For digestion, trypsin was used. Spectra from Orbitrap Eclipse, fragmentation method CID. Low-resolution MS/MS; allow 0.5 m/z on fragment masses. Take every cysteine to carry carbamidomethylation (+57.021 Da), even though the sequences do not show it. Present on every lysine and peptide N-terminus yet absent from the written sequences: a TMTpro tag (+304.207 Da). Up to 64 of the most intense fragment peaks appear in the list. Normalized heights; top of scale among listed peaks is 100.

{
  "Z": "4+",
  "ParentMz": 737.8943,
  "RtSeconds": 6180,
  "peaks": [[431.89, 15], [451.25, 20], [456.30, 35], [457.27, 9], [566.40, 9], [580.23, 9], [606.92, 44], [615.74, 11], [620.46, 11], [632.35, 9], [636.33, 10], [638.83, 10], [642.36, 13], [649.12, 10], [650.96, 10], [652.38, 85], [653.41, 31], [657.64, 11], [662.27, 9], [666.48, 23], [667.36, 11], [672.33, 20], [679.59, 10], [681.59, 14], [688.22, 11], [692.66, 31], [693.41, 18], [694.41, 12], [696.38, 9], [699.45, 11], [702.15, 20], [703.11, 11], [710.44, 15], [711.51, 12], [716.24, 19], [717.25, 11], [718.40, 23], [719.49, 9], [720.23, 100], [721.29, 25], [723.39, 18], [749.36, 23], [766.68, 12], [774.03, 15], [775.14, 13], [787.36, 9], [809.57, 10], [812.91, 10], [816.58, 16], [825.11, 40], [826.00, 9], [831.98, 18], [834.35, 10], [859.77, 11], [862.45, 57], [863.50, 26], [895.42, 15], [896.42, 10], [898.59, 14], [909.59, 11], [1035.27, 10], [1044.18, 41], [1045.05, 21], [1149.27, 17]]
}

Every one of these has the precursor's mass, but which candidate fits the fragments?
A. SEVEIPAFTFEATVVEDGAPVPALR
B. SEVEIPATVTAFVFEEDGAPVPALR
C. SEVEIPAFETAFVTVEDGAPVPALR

Choice B (SEVEIPATVTAFVFEEDGAPVPALR). Matched fragment ions of the b and y series: 9 for A, 13 for B and 9 for C.

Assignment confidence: firm, 99%
Annotation: [(456.30, "y4"), (457.27, "y4 13C"), (650.96, "y12(2+)"), (652.38, "y6"), (653.41, "y6 13C"), (723.39, "y7"), (749.36, "b4"), (774.03, "y14(2+)"), (809.57, "y15(2+)"), (825.11, "b13(2+)"), (862.45, "b5"), (863.50, "b5 13C"), (895.42, "y9"), (896.42, "y9 13C"), (898.59, "b14(2+)"), (909.59, "y17(2+)"), (1044.18, "y20(2+)"), (1149.27, "b19(2+)")]